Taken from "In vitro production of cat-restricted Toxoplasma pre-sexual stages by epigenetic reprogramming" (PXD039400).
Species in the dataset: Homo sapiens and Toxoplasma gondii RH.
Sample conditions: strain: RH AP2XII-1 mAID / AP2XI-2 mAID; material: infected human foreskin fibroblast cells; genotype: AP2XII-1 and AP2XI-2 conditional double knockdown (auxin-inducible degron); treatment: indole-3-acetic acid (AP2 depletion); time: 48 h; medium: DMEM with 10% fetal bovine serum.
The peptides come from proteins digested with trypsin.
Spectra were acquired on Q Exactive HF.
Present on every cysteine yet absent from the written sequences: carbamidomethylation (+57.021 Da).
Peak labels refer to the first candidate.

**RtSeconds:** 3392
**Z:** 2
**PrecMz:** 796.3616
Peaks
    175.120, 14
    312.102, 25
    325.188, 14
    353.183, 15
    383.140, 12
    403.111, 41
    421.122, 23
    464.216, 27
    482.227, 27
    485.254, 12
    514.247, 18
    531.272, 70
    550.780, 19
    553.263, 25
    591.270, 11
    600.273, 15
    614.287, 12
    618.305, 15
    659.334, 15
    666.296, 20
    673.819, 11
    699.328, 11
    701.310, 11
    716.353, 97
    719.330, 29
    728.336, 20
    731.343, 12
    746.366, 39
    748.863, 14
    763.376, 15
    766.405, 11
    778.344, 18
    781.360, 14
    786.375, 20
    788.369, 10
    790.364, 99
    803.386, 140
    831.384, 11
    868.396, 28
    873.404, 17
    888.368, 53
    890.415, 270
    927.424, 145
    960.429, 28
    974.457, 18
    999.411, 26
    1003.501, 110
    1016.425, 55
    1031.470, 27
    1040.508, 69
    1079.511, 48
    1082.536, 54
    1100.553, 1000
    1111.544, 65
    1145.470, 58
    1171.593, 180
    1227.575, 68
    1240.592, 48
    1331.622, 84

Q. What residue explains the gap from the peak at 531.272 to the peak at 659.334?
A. Delta = 128.062; match: glutamine (Q) (residue mass 128.059).

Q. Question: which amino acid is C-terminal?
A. That is arginine (R).

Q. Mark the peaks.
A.
1100.553	y10
890.415	y8
1171.593	y11
803.386	y7
1003.501	y9
1331.622	y12
531.272	y4
1082.536	y10-H2O
403.111	b3-H2O
746.366	y6
421.122	b3
550.780	y10^2
514.247	y4-NH3
659.334	y5
175.120	y1
325.188	int. QPV

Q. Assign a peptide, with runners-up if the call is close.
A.
  EMCAPLSGSQPVCR (0.90)

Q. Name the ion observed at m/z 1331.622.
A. m/z 1331.622 is assigned as y12, that is, the last 12 residues (CAPLSGSQPVCR), charge 1+.

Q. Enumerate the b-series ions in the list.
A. b3.